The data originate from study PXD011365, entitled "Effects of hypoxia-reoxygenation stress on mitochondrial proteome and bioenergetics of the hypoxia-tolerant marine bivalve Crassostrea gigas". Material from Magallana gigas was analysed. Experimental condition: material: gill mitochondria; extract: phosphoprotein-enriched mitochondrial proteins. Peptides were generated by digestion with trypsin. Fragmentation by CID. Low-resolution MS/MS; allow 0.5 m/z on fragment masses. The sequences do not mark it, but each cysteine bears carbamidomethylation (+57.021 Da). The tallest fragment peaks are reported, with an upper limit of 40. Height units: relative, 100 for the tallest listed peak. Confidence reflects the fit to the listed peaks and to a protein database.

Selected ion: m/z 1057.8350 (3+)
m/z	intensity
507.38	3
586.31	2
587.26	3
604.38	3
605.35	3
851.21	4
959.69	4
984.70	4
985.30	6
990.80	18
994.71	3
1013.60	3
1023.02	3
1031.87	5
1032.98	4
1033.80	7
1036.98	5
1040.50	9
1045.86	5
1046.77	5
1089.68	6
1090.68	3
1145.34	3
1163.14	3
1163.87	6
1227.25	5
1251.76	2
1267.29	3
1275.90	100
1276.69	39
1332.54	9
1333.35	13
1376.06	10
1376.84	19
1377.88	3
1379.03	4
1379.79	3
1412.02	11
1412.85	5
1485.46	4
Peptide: TTFASNPQFIFDITESEDDPMFHLLQK
Posterior probability: 90%
PTMs: none
Chemical formula: C144H211N33O46S
Calculated mass: 3170.4907 Da
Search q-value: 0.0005
Neutral mass: 3170.483 Da
Residues the ladder does not order: F9-F11, D12-D19, P20-K27
Interpreted peaks:
- y8++, 507.38
- b6-H2O, 604.38
- y16++, 959.69
- y25+++, 990.80
- y8, 1013.60
- y19++, 1163.14
- y20++, 1227.25
- y21++, 1275.90
- y22++, 1332.54
- y23++, 1376.06
- y24++, 1412.02
- y25++, 1485.46